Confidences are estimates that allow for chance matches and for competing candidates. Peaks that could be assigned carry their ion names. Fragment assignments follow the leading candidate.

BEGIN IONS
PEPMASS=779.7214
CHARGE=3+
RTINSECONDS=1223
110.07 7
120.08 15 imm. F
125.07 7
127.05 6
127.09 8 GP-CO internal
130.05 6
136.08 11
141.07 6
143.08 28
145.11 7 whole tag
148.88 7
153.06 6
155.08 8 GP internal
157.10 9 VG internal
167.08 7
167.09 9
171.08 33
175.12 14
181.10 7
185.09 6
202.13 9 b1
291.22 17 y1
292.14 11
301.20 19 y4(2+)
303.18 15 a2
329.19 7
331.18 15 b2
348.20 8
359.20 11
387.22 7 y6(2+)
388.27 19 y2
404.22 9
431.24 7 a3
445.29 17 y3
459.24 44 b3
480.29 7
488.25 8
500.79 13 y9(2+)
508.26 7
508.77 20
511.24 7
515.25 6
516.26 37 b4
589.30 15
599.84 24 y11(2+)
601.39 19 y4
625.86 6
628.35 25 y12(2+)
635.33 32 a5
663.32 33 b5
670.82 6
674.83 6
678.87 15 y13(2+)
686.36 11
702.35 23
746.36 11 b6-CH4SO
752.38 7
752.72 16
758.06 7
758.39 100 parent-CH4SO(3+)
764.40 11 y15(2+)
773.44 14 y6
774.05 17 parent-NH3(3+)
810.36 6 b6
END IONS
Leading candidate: [iTRAQ4plex]-GEQGFM[Oxidation]GNTGPTGAVGDRGPK[iTRAQ4plex] (very strong, 99%)
Formula: C92[13C]6H157N29[15N]2O33S; Share of listed intensity explained: 61%; Bond coverage: 15 of 20; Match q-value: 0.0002; Neutral mass: 2336.142 Da; Stretches of unproven order: G7-N8, P11-T12, G13-V15, G16-D17

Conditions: Organism of origin: Homo sapiens. Sample conditions: material: brain vessel tissue; groups in itraq mix: control and three intracranial aneurysm subgroups (pooled). Peptides were produced with trypsin as the protease. Fragment spectra were generated by HCD and measured on LTQ Orbitrap.